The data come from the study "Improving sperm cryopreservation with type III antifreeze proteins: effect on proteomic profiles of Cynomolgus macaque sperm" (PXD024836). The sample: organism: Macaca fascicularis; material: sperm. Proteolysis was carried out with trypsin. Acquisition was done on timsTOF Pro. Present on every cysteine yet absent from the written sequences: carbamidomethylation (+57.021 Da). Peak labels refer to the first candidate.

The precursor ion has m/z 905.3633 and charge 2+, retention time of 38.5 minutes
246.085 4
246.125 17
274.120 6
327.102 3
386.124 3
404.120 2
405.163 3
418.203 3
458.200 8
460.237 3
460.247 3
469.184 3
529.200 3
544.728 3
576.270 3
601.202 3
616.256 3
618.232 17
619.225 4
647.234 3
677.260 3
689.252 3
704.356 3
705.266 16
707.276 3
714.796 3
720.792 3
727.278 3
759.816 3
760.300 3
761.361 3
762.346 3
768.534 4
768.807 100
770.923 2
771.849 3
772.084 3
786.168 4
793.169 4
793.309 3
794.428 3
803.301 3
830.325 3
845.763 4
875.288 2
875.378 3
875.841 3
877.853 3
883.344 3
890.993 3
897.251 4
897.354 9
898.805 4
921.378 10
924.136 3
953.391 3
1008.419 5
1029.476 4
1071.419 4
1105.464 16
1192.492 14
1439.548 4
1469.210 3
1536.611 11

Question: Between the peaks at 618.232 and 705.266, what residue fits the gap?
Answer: For a gap of 87.034, the match is serine (S), with residue mass 87.032.

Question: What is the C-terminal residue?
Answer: R, arginine.

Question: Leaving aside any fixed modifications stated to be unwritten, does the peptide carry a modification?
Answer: No, none to report.

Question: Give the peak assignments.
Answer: 460.25 y_4 | 761.36 y_6 +WD | 921.38 y_7 +C | 1008.42 y_8 +S | 1105.46 y_9 +P | 1192.49 y_10 +S | 1439.55 y_12 +SC | 1536.61 y_13 +P | 768.81 y_13 2+ | 274.12 b_2 +CL | 458.20 b_4 +PS | 618.23 b_5 +C | 705.27 b_6 +S | 544.73 y_9-NH3 2+ | 760.30 y_13-NH3 2+ | 246.13 a_2 | 529.20 PSCSP internal

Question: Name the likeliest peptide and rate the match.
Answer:
* CLPSCSPSCWDLDGR (confidence 0.99)

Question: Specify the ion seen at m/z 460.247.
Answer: m/z 460.247 = y_4; the last 4 residues (LDGR), charge 1+.

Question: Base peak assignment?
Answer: The m/z 768.807 peak is y_13 2+, meaning the last 13 residues (PSCSPSCWDLDGR), charge 2+.

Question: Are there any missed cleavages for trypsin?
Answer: None were missed.